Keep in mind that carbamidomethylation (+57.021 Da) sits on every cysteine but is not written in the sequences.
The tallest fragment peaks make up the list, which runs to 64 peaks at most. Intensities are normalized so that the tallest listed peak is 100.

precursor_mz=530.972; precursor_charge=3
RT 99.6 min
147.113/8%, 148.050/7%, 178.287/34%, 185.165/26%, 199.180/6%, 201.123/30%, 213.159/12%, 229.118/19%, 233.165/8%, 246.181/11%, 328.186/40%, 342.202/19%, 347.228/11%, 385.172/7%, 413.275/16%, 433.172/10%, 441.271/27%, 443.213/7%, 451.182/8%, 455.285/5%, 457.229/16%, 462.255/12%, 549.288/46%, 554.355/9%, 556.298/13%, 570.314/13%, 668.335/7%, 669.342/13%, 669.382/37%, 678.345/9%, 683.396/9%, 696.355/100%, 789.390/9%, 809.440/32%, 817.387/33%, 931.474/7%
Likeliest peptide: VLDIIDILFSDTVK
Conf.: high, 99%
PTMs: none | Formula: C74H123N15O23 | Theoretical neutral mass: 1589.8916 Da | Bond coverage: 12 of 13 | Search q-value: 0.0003 | Source protein: Polyphosphate kinase (ppk, P0A7B2) | Species: Escherichia coli | Residues whose order the peaks leave open: V1-L2
Peak labels: 147.11 (y1 +K), 246.18 (y2 +V), 347.23 (y3 +T), 462.26 (y4 +D), 549.29 (y5 +S), 696.36 (y6 +F), 809.44 (y7 +L), 213.16 (b2 +VL), 328.19 (b3 +D), 441.27 (b4 +I), 554.36 (b5 +I), 669.38 (b6 +D), 678.35 (y6-H2O), 185.17 (a2), 413.28 (a4), 201.12 (int TV), 229.12 (int LD), 342.20 (int LDI), 451.18 (int FSDT), 455.29 (int LDII), 457.23 (int DIID)

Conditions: Species sampled: Escherichia coli. Anti-FLAG pulldown with TEV elution; sulfo-SDA crosslinking (50-1000 µM) with UV stimulation at 365 nm; LysC/trypsin digestion; Superdex peptide SEC fractionation; nanoLC on 50 cm EASY-Spray C18; Orbitrap Fusion Lumos DDA with HCD; xiSEARCH. Conditions of this sample: run type: fraction series; strain: K12; material: affinity pull-down eluate from cell lysate; genotype: SPA-tagged yacL; treatment: anti-FLAG pull-down, bait YacL; extract: sulfo-SDA crosslinked tryptic peptides, peptide size exclusion fraction; fraction: SEC fraction 08. Proteolysis was carried out with trypsin. Data were collected on Orbitrap Fusion Lumos.